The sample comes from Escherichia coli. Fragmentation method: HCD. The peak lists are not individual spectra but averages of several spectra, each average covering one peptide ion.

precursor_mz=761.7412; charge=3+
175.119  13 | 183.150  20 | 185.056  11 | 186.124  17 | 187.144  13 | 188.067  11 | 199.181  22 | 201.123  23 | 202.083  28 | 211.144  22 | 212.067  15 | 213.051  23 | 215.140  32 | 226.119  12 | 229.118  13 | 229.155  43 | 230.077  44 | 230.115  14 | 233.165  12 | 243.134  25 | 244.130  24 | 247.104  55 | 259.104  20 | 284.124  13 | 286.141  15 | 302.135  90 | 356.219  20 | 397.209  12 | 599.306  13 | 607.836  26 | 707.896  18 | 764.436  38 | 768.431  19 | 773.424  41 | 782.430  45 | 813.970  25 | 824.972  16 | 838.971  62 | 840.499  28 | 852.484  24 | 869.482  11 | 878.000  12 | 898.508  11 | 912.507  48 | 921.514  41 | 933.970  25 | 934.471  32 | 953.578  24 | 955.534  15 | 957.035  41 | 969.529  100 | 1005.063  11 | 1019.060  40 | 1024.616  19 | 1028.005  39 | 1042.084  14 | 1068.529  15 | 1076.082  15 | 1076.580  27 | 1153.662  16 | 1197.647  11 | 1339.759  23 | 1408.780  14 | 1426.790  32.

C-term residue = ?
The residue is asparagine (N).

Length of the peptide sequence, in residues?
Number of residues: 21.

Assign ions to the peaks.
ion	m/z
a2	199.181
y2-NH3	230.077
y2	247.104
b15-H2O++	773.424
b15++	782.430
b16++	838.971
b8	840.499
b17++	912.507
b9	953.578
b18++	969.529
b19++	1019.060
b10	1024.616
b20++	1076.082
b20++ 13C	1076.580
b11	1153.662
b13	1339.759
b14-H2O	1408.780
b14	1426.790

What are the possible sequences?
LIGRPTTTLAESVSHLFNVNN
Probability: 0.99